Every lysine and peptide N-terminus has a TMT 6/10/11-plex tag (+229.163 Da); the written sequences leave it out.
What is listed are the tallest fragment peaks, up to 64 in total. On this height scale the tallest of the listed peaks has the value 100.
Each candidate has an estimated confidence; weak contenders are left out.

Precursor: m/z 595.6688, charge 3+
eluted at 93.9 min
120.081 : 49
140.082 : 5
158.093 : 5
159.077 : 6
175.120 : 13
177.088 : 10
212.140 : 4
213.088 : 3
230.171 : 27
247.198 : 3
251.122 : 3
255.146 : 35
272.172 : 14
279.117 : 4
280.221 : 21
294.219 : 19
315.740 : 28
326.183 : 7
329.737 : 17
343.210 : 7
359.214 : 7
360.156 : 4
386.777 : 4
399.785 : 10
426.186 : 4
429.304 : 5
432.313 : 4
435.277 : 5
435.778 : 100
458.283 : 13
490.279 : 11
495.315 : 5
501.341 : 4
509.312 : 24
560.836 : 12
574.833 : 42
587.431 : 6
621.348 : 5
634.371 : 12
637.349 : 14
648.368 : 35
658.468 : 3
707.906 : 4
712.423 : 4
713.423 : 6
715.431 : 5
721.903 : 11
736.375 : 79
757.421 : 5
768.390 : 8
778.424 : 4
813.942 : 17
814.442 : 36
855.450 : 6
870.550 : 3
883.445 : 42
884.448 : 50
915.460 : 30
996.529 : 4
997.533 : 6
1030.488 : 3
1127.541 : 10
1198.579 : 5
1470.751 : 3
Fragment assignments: 175.120 is y1 +R, 272.172 is y2 +P, 343.210 is y3 +A, 490.279 is y4 +F, 637.349 is y5 +F, 768.390 is y6 +M, 915.460 is y7 +F, 1030.488 is y8 +D, 1127.541 is y9 +P, 1198.579 is y10 +A, 587.431 is b1 +K, 294.219 is b1^2, 658.468 is b2 +A, 329.737 is b2^2, 870.550 is b4 +PD, 435.778 is b4^2, 509.312 is b5^2 +F, 574.833 is b6^2 +M, 648.368 is b7^2 +F, 721.903 is b8^2 +F, 757.421 is b9^2 +A, 158.093 is y1-17, 255.146 is y2-17, 326.183 is y3-17, 213.088 is PD internal, 251.122 is FM-28 internal, 279.117 is FM internal, 360.156 is PDF internal, 426.186 is FMF internal, 120.081 is imm. F, 230.171 is intact tag
Candidate: KAPDFMFFAPR
Estimated probability: 0.99
Next best: n/a
PTMs: only the fixed ones | Monoisotopic mass: 1783.9849 Da | Share of listed intensity explained: 55% | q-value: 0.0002 | Observed mass: 1783.985 Da | Order not shown by the fragments: none

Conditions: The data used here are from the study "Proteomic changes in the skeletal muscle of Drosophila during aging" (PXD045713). The sample was prepared from Drosophila melanogaster. Sample conditions: run type: fraction series; strain: w1118; material: thorax (skeletal muscle), male; mixed conditions: age 1 week and 8 weeks; fraction: 15. The protease here was trypsin. Measured on Orbitrap Fusion (HCD).